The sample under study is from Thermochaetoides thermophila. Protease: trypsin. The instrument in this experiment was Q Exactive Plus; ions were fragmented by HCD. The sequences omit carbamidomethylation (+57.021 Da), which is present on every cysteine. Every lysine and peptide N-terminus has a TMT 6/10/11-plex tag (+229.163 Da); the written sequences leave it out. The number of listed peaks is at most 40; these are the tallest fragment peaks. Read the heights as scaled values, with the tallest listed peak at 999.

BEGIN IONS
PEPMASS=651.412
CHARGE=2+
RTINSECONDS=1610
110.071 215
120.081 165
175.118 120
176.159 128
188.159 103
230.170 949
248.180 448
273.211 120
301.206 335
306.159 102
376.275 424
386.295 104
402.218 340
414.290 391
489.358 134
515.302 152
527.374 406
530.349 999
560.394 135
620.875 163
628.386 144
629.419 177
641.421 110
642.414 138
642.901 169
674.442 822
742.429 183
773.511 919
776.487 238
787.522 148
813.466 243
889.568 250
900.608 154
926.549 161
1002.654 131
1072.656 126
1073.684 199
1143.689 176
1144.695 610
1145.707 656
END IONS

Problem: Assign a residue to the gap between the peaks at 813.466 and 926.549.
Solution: The difference is 113.083, which corresponds to leucine or isoleucine (L/I), residue mass 113.084.

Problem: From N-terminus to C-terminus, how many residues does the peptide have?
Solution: 8 amino acid residues.

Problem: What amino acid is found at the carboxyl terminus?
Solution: It is lysine (K).

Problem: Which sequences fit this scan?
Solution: {"GDILNALK": 0.99}

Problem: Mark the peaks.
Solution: y1+ = 376.275; y2+ = 489.358; y3+ = 560.394; y4+ = 674.442; y5+ = 787.522; y6+ = 900.608; b2+ = 402.218; b3+ = 515.302; b4+ = 628.386; b5+ = 742.429; b6+ = 813.466; b7+ = 926.549; precursor-NH3++ = 642.901; cleaved tag = 230.170

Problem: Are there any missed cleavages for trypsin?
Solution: None.